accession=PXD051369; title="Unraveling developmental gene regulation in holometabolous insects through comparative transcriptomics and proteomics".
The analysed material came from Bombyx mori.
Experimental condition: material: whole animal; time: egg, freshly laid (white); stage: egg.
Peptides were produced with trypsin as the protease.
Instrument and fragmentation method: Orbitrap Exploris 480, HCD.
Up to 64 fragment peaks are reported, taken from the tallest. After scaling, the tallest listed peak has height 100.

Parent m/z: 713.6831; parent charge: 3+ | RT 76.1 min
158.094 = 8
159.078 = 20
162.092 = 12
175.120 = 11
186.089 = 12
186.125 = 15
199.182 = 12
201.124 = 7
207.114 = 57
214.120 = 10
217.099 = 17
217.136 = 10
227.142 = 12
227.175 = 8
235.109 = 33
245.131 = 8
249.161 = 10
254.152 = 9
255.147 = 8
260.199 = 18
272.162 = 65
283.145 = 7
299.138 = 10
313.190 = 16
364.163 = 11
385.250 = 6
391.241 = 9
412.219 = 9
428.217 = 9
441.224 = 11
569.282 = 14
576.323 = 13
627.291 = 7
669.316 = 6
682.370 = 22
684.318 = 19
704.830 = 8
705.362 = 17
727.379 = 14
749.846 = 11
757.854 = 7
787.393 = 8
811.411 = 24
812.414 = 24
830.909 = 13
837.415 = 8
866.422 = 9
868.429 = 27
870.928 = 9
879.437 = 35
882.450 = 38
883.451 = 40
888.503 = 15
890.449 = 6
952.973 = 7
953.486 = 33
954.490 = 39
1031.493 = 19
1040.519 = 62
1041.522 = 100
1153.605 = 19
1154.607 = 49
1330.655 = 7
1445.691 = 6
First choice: FSFPSKDNK(cam)YYEANMIK, likely
Matched peaks: 207.114 [a2] | 217.099 [b2-H2O] | 235.109 [b2] | 260.199 [y2] | 313.190 [internal-PSK] | 391.241 [y3] | 428.217 [internal-PSKD] | 576.323 [y5] | 705.362 [y6] | 727.379 [internal-PSKDNK(cam)] | 787.393 [y12²⁺] | 830.909 [y13²⁺] | 868.429 [y7] | 870.928 [y14-NH3²⁺] | 879.437 [y14²⁺] | 952.973 [y15²⁺] | 1031.493 [y8] | 1330.655 [y10] | 1445.691 [y11]